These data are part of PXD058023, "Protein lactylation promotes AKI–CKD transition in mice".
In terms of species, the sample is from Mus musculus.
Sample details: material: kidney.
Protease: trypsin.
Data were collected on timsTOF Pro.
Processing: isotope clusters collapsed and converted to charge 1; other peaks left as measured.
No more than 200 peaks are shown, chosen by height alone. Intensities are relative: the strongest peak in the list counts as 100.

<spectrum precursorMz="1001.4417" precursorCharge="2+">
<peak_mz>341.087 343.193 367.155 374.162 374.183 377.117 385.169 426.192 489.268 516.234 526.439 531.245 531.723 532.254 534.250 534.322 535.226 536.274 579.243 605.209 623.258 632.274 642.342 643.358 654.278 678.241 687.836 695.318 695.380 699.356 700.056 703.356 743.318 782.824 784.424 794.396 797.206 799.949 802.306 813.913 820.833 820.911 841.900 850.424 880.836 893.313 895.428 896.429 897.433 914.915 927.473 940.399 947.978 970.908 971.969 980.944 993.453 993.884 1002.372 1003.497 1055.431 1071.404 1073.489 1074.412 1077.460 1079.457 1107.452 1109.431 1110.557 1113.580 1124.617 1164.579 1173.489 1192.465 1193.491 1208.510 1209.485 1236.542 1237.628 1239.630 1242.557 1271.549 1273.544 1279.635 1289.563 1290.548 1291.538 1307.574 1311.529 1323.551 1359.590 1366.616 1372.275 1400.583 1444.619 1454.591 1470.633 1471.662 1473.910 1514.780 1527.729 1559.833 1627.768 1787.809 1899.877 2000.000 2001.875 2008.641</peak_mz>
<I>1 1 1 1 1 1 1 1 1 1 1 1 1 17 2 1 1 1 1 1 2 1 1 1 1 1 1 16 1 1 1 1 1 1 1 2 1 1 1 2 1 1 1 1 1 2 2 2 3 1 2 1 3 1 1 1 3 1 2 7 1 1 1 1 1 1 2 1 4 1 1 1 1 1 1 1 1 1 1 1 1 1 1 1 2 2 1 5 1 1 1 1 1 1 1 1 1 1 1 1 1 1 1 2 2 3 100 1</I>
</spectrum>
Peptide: ESC(cam)VEC(cam)QK(hib)TVYPMER (confidence 0.40)
Annotated peaks: 532.254 y(4); 695.318 y(5); 794.396 y(6); 895.428 y(7); 1237.628 y(9); 377.117 b(3); 893.313 b(7); 1107.452 b(8); 1208.510 b(9); 1307.574 b(10); 654.278 b(10) 2+; 1470.633 b(11); 1289.563 b(10)-H2O; 1290.548 b(10)-NH3; 1079.457 a(8); 2001.875 parent; 632.274 int(EC(cam)QK(hib)); 896.429 y(7) M+1